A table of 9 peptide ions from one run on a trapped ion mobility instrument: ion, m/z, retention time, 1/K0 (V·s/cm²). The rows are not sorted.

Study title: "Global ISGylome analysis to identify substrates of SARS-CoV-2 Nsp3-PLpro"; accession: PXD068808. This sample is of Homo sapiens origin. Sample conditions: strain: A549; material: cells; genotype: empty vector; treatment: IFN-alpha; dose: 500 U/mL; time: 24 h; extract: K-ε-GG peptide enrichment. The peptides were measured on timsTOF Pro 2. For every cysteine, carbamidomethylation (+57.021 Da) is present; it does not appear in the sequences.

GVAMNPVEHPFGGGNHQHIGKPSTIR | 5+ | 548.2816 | 26.0 min | 0.820
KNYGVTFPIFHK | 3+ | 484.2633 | 34.7 min | 0.764
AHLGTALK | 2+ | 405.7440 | 18.5 min | 0.739
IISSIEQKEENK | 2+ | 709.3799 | 20.9 min | 0.973
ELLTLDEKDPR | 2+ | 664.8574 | 29.2 min | 0.973
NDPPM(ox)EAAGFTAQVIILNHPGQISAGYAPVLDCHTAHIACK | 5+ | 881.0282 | 42.0 min | 1.039
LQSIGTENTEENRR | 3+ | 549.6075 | 19.8 min | 0.781
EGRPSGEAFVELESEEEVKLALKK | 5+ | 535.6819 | 38.1 min | 0.804
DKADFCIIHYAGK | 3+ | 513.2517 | 31.3 min | 0.798